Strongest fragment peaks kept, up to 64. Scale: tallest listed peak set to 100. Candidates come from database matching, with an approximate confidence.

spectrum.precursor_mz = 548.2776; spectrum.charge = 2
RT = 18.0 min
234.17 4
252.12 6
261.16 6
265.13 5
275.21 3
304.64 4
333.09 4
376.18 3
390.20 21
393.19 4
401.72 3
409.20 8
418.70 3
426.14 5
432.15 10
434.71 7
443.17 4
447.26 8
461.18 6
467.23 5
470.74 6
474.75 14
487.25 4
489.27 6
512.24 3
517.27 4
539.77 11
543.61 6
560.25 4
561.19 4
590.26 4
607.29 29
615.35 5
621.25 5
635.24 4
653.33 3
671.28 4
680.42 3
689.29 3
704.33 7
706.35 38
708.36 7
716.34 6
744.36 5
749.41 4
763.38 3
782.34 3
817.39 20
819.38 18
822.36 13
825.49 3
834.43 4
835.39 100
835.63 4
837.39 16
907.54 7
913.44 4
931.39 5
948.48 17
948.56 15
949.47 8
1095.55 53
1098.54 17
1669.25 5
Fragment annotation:
ion	m/z
y2 +KK	275.21
y4 +GD	447.26
y5 +C(cam)	607.29
y6 +V	706.35
y7 +E	835.39
y8 +L	948.48
y8²⁺	474.75
b2 +FL	261.16
b3 +E	390.20
b4 +V	489.27
y5-NH3	590.26
y7-H2O	817.39
y7-H2O²⁺	409.20
p-NH3²⁺	539.77
p	1095.55
internal-C(cam)GD	333.09
internal-VC(cam)GD	432.15
internal-C(cam)GDK	461.18
Call: FLEVC(cam)GDKK
Conf.: 99%
Alternatives: none close
PTMs: carbamidomethylation on C5; Calculated mass: 1094.5430 Da; Precursor neutral mass: 1094.541 Da; Order not fixed by the main ion series: G6-D7

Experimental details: Protease: trypsin. Data acquired on timsTOF Pro.